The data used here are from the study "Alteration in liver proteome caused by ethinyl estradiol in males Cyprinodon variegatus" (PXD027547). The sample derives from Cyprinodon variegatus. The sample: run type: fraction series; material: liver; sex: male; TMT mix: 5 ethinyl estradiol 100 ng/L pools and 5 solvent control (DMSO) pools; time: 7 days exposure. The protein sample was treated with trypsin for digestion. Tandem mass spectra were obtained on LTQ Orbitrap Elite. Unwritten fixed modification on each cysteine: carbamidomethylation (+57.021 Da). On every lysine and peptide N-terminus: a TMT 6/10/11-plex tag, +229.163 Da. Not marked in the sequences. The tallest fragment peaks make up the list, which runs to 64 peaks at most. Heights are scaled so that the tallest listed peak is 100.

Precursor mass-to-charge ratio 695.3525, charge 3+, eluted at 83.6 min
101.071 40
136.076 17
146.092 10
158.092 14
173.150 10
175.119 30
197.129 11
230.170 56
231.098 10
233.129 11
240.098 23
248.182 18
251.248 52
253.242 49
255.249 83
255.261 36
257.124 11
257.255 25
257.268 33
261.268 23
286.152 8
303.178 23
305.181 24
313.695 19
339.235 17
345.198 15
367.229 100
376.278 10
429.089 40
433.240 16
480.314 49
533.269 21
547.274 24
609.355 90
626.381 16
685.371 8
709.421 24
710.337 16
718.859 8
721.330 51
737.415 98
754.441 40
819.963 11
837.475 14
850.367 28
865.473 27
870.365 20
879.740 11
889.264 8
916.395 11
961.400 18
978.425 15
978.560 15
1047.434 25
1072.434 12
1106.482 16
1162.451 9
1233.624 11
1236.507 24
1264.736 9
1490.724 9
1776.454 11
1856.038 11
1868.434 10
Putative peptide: HIEQQLQQEGMTEAGR, 0.99
PTMs: only the fixed ones; Molecular formula: C83[13C]4H143N26[15N]O30S; Precursor error: +1.8 ppm; Explained intensity: 51%; Bond coverage: 12 of 15; Source protein: Hexose-6-phosphate dehydrogenase (glucose 1-dehydrogenase) (A0A3Q2CHZ9); Position in protein: 128-143; Taxon: Cyprinodon variegatus; Measured neutral mass: 2083.036 Da; Residues the ladder does not order: G10-M11, T12-E13, A14-G15
Peak annotations: 175.12 y1, 303.18 y3, 533.27 y5, 721.33 y7, 850.37 y8, 978.43 y9, 1106.48 y10, 367.23 b1, 480.31 b2, 609.36 b3, 305.18 b3^2+, 737.42 b4, 865.47 b5, 433.24 b5^2+, 978.56 b6, 158.09 y1-NH3, 286.15 y3-NH3, 961.40 y9-NH3, 339.24 a1, 709.42 a4, 837.48 a5, 231.10 TE internal, 257.12 QQ internal, 101.07 imm(Q), 230.17 whole tag